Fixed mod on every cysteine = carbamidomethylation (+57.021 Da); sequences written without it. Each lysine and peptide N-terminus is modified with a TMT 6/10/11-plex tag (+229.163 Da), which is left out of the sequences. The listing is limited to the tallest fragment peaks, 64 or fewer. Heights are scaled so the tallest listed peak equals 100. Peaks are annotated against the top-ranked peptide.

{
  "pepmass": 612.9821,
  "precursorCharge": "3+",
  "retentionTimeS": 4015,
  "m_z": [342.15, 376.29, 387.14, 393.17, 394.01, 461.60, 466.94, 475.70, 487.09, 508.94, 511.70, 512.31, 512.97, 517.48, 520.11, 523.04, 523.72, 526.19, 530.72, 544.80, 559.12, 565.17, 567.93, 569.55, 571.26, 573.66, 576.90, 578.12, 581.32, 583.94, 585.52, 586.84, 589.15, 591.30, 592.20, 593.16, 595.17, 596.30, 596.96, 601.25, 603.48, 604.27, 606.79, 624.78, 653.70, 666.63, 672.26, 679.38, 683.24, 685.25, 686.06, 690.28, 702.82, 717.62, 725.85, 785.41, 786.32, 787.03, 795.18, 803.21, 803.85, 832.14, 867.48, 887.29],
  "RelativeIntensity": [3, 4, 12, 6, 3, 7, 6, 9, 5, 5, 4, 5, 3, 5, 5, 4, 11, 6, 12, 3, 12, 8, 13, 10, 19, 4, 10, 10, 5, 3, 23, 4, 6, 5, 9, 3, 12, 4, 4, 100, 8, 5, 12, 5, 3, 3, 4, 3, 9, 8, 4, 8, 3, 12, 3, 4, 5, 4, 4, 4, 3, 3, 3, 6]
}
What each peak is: {"571.26": "y5", "685.25": "y6 +N", "887.29": "y8 +TT", "589.15": "b4", "690.28": "b5 +T", "475.70": "b7 2+ +LM[Oxidation]", "576.90": "b9 2+ +TT", "342.15": "y3-NH3", "672.26": "b5-H2O", "567.93": "b9-H2O 2+", "686.06": "y6 M+1"}
Hits: {"SNSATLM[Oxidation]TTNPDLAR": "near certain, 99%"}
Modifications: oxidation on M7
Monoisotopic mass: 1835.9250 Da
Bonds covered: 5 of 14
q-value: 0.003
Source protein: Uncharacterized protein (PAPYR_9225, A0ABQ8UDK3)
Residues: 623-637

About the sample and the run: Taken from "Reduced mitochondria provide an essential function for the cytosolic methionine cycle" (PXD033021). The sample was obtained from Paratrimastix pyriformis. Digestion: trypsin. Instrument: Orbitrap Fusion, CID. Fragment tolerance: 0.5 m/z.